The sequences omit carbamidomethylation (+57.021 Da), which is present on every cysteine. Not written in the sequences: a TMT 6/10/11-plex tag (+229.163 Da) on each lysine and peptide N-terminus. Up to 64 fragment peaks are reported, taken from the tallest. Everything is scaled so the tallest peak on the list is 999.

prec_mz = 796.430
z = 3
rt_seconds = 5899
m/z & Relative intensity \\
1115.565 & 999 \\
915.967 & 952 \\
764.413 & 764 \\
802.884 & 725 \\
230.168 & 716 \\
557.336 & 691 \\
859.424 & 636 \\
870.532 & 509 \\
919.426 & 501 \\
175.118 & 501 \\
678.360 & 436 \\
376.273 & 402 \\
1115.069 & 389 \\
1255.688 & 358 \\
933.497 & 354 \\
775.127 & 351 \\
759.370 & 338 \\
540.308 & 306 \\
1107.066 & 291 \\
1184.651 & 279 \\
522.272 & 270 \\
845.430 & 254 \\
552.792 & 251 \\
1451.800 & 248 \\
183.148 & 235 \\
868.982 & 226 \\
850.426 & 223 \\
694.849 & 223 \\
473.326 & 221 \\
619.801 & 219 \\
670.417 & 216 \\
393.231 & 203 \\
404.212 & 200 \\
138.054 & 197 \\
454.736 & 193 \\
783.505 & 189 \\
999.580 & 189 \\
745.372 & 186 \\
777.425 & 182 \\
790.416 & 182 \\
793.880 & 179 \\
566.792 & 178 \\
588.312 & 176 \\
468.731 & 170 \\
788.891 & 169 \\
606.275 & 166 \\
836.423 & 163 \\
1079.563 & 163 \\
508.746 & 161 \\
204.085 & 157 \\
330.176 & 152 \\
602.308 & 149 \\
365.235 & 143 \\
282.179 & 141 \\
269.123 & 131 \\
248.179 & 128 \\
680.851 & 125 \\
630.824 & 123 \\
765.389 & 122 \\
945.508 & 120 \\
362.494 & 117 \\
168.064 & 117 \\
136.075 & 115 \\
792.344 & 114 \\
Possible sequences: {"YEEREPVAGQESLLPLATR": 0.99}
Calculated monoisotopic mass: 2386.2695 Da | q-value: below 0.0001 | Protein: FACT complex subunit SSRP1 (TNKS1BP1, A0ABI7YJM3) | Residues: 640-658 | Order not fixed by the main ion series: P6-V7, P15-T18
Peak assignments:
915.967  b14²⁺
802.884  b12²⁺
230.168  intact tag
557.336  y5
859.424  b13²⁺
870.532  y8
919.426  b5-NH3
175.118  y1
1255.688  y12
933.497  y17²⁺
759.370  b11²⁺
540.308  y5-NH3
1107.066  b18²⁺
1184.651  y11
522.272  b2
1451.800  y14
868.982  y16²⁺
850.426  b13-H2O²⁺
694.849  b10²⁺
670.417  y6
393.231  b1
404.212  b4²⁺
783.505  y7
999.580  y9
790.416  parent-H2O³⁺
793.880  b12-H2O²⁺
566.792  b7²⁺
468.731  b5²⁺
508.746  b6-NH3²⁺
330.176  y3-NH3
602.308  b8²⁺
365.235  a1
282.179  internal PLA
630.824  b9²⁺
136.075  imm Y

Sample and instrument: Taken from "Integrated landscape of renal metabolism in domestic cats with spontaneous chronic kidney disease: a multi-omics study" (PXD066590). The biological source of the sample is Felis catus. Sample conditions: material: kidney cortex. The proteins underwent trypsin digestion. Acquired on Orbitrap Fusion Lumos.